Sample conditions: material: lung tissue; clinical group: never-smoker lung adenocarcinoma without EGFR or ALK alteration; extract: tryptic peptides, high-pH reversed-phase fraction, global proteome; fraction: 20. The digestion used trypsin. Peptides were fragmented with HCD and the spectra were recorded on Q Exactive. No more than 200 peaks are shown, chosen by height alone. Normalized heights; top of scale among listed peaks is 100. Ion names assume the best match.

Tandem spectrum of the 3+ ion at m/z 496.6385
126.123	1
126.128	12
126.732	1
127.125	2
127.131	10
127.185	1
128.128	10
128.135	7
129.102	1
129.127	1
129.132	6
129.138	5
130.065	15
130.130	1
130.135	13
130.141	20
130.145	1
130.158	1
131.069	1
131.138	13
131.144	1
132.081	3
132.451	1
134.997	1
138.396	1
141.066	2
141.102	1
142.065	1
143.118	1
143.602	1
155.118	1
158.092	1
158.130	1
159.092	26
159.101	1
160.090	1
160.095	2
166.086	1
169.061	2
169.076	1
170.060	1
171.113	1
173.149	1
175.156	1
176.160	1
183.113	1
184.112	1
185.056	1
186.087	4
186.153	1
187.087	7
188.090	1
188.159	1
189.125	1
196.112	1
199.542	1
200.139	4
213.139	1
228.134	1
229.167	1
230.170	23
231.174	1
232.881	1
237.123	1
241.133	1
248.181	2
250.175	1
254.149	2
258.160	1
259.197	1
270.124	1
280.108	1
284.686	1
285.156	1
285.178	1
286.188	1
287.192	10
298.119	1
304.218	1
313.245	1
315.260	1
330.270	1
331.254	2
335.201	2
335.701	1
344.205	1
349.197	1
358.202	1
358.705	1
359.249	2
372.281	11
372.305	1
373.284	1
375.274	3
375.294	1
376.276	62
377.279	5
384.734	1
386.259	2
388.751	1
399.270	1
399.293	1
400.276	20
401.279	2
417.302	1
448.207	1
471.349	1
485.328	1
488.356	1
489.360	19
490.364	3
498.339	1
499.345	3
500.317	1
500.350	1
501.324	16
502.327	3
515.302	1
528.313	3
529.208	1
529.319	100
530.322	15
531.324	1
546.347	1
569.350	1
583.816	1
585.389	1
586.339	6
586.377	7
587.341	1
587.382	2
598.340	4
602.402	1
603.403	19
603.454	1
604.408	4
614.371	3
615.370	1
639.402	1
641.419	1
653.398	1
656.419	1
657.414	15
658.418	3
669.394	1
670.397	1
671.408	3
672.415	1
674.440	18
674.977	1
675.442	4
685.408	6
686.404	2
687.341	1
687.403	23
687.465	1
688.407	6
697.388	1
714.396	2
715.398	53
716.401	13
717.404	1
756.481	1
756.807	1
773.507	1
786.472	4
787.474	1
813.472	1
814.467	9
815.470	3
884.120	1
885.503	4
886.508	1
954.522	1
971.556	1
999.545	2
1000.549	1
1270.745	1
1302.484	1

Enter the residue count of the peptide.
A total of 9 residues.

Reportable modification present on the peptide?
Yes (a TMT 6/10/11-plex tag on the N-terminus and a TMT 6/10/11-plex tag on K9).

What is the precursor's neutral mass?
M = (m/z − 1.00728) × 3 = 1486.894 Da.

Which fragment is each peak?
reporter ion = 126.123 | reporter ion = 126.128 | reporter ion = 127.125 | reporter ion = 127.131 | reporter ion = 128.128 | reporter ion = 128.135 | reporter ion = 129.127 | reporter ion = 129.132 | reporter ion = 129.138 | reporter ion = 130.130 | reporter ion = 130.135 | reporter ion = 130.141 | reporter ion = 130.145 | reporter ion = 131.138 | reporter ion = 131.144 | int(VA-CO) = 143.118 | int(AN-CO) = 158.092 | W immonium = 159.092 | W immonium M+1 = 160.095 | int(VA) = 171.113 | int(AN) = 186.087 | int(NI-CO) = 200.139 | int(NI) = 228.134 | cleaved tag = 230.170 | cleaved tag M+1 = 231.174 | a1 = 259.197 | int(VAN) = 285.156 | b1 = 287.192 | y1-NH3 = 359.249 | a2 = 372.281 | a2 M+1 = 373.284 | y1 = 376.276 | y1 M+1 = 377.279 | b2 = 400.276 | b2 M+1 = 401.279 | y2-H2O = 471.349 | y2 = 489.360 | y2 M+1 = 490.364 | a3 = 501.324 | a3 M+1 = 502.327 | b3 = 529.319 | b3 M+1 = 530.322 | b3 M+2 = 531.324 | y3-H2O = 585.389 | y3-NH3 = 586.377 | y3-NH3 M+1 = 587.382 | y3 = 603.403 | y3 M+1 = 604.408 | y4-NH3 = 657.414 | y4-NH3 M+1 = 658.418 | y4 = 674.440 | y4 M+1 = 675.442 | a4 = 687.403 | a4 M+1 = 688.407 | b4-H2O = 697.388 | b4 = 715.398 | b4 M+1 = 716.401 | b4 M+2 = 717.404 | y5-NH3 = 756.481 | y5 = 773.507 | a5 = 786.472 | a5 M+1 = 787.474 | b5 = 814.467 | b5 M+1 = 815.470 | b6 = 885.503 | b6 M+1 = 886.508 | a7 = 971.556 | b7 = 999.545 | b7 M+1 = 1000.549

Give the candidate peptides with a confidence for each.
(+229.16)-GLEWVANIK(+229.16), 99%